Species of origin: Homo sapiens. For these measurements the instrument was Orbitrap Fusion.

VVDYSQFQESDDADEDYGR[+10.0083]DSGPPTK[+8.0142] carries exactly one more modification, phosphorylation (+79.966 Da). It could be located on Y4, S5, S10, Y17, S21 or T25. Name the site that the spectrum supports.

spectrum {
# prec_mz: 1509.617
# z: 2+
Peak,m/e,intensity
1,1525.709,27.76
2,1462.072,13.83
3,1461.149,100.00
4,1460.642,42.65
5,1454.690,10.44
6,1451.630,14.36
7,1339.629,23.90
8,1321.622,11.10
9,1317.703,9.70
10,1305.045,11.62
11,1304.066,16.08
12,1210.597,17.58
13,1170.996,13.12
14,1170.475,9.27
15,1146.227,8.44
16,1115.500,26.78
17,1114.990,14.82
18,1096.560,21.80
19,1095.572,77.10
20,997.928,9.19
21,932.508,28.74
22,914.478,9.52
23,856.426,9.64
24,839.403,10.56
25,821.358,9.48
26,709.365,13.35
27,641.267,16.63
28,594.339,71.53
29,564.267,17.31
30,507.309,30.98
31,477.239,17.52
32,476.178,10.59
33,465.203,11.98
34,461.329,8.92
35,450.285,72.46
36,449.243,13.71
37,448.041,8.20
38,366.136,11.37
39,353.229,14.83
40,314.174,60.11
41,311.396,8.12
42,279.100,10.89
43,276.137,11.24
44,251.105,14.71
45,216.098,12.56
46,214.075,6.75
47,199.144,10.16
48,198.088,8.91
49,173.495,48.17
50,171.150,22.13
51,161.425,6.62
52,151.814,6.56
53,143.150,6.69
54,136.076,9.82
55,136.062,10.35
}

b5 at 564.267 and b7 at 839.403 can be matched with the modification on S10, but not with it on S5. The site that agrees with b4 at 477.239, b5 at 564.267 and b7 at 839.403 is S10 and not Y4. The modification must be on S10, not on Y17, to fit y10 at 1095.572, y12 at 1339.629 and y14 at 1525.709. The residue carrying it is S10: VVDYSQFQES[+79.9663]DDADEDYGR[+10.0083]DSGPPTK[+8.0142].

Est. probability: 98%
Explained peaks: 136.076 [Imm-Y], 171.150 [a2], 198.088 [int(SQ-H2O)], 199.144 [b2], 216.098 [int(SQ)], 251.105 [int(YS)], 276.137 [int(QF)], 279.100 [int(DY)], 314.174 [b3], 353.229 [y3], 366.136 [int(DYS)], 449.243 [a4], 450.285 [y4], 465.203 [int(VDYS)], 477.239 [b4], 507.309 [y5], 564.267 [b5], 594.339 [y6], 709.365 [y7], 839.403 [b7], 914.478 [y9-H2O], 932.508 [y9], 1095.572 [y10], 1096.560 [y10 M+1], 1114.990 [y20-H3PO4^2], 1115.500 [y20-H3PO4^2 M+1], 1210.597 [y11], 1304.066 [y23-H3PO4^2], 1321.622 [y12-H2O], 1339.629 [y12], 1454.690 [y13], 1460.642 [parent-H3PO4^2], 1461.149 [parent-H3PO4^2 M+1], 1525.709 [y14]